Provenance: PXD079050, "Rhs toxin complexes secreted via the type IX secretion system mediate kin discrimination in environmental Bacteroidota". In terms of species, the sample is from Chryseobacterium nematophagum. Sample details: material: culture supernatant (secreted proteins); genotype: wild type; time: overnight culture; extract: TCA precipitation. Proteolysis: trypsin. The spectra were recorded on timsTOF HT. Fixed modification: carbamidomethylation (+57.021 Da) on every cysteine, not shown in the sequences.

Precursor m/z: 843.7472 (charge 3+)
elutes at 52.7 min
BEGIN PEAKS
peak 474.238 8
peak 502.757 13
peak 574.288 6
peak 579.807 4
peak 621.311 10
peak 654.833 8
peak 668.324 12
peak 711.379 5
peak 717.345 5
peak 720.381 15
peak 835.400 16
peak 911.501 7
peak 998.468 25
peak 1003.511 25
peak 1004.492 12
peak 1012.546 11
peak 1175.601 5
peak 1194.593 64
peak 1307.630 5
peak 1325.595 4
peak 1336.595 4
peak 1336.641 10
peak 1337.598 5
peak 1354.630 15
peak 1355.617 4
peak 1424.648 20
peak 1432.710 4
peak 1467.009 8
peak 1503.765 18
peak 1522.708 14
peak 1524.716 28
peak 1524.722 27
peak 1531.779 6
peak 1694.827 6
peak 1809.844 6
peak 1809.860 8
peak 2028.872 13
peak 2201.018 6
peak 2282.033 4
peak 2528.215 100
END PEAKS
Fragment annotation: 474.238: y4; 574.288: internal PVYDV; 621.311: y5; 668.324: b11++; 711.379: b6; 720.381: y6; 835.400: y7; 911.501: b8; 998.468: y8; 1012.546: b9; 1175.601: b10; 1194.593: y10; 1336.595: y11-H2O; 1337.598: y11-NH3; 1354.630: y11; 1432.710: b12; 1503.765: a13; 1531.779: b13; 1694.827: b14; 1809.844: b15
Match: IKAPDWTVTYCPVYDVFNANR (99%)
PTMs: only the fixed ones; Molecular formula: C116H169N29O33S; Theoretical neutral mass: 2528.2158 Da; Precursor error: +1.6 ppm; Intensity explained: 44%; Backbone bonds with an ion: 11 of 20; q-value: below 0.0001; Protein match: Peptidase C1A papain C-terminal domain-containing protein (D1632_06025, A0A3M7LAY4); Organism: Chryseobacterium nematophagum; Order not shown by the fragments: I1-W6, T7-V8, N18-R21